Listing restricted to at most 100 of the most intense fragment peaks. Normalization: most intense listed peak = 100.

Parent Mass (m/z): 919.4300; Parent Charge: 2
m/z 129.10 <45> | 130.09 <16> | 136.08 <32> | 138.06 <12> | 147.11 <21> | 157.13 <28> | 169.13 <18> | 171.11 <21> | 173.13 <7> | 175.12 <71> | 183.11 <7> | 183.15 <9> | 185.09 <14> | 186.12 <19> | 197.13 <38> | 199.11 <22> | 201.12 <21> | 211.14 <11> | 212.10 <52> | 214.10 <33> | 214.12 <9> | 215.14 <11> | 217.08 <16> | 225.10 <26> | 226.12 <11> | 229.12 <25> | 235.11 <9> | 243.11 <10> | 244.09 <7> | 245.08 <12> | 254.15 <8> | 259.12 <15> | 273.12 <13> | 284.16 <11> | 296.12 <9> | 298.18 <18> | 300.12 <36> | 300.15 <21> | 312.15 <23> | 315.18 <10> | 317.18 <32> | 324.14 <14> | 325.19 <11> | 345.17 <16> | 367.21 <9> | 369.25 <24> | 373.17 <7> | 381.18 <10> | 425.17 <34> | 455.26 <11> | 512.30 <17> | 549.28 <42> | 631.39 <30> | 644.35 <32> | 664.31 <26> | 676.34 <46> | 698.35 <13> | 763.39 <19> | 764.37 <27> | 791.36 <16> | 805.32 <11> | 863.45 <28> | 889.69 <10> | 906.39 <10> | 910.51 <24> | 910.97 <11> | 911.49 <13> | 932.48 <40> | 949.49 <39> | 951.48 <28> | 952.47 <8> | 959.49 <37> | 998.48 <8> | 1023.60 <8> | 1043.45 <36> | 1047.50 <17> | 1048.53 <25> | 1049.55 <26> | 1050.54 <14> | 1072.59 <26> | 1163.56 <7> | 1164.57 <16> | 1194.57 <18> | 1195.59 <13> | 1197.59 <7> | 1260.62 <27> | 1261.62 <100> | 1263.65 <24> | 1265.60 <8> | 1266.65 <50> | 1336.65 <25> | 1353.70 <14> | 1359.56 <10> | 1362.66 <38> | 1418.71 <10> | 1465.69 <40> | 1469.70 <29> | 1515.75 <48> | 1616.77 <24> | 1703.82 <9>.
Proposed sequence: WWEAAFDGEDKLNTR [very likely, 90%]
PTMs: none
Molecular formula: C83H116N22O26
Calculated mass: 1836.8431 Da
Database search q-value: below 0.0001
Source protein: Nuclear movement protein related (A0A3Q0KLF0)
Protein positions: 228-242
Measured neutral mass: 1836.845 Da
Order taken from the database: G8-D10, K11-T14
Fragment matches: 175.12 (y1) | 932.48 (y8) | 1465.69 (y13) | 631.39 (y5) | 1336.65 (y12) | 1194.57 (y10) | 1047.50 (y9) | 791.36 (b6) | 345.17 (a2) | 906.39 (b7) | 1265.60 (y11) | 373.17 (b2)

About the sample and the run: Species sampled: Schistosoma mansoni. Conditions of this sample: material: male head; time: adult, 45 days after mouse infection; sex: male. The proteins were cleaved with trypsin.